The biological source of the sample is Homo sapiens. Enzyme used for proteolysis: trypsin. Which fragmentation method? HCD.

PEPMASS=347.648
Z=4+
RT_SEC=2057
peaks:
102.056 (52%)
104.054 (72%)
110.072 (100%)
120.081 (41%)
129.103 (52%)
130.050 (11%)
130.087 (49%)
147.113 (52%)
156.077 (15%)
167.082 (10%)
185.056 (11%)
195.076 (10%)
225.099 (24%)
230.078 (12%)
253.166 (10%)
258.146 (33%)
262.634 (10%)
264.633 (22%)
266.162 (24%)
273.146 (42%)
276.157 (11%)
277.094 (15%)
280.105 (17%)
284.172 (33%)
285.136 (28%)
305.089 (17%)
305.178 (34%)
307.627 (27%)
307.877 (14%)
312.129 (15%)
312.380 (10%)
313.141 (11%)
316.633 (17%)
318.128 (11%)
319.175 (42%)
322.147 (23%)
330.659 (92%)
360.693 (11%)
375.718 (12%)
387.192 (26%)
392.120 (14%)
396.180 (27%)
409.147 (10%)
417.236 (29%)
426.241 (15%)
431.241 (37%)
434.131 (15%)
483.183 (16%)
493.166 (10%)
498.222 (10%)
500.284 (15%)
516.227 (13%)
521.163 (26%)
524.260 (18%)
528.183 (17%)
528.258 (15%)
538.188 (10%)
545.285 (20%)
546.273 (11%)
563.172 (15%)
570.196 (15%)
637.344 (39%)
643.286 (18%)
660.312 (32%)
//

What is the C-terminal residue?
That is lysine (K).

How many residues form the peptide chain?
Peptide length = 11 residues.

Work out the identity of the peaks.
147.113,y1
284.172,y2
431.241,y3
545.285,y4
273.146,y4^2
660.312,y5
330.659,y5^2
396.180,y6^2
129.103,y1-H2O
130.087,y1-NH3
266.162,y2-H2O
528.258,y4-NH3
264.633,y4-NH3^2
643.286,y5-NH3
322.147,y5-NH3^2
185.056,b2-NH3
225.099,SH internal
230.078,DN internal
285.136,FH internal
483.183,SHEE internal
102.056,imm(E)
104.054,imm(M)
110.072,imm(H)
120.081,imm(F)

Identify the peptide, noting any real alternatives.
NSHEEMDNFHK
Estimated confidence: 0.99

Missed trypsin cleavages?
There are none.

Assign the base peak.
It is imm(H) at m/z 110.072: the immonium ion of histidine.

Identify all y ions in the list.
y1, y2, y3, y4, y5 and y6.

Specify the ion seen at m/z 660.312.
The peak at m/z 660.312 is y5: the last 5 residues (DNFHK), charge 1+.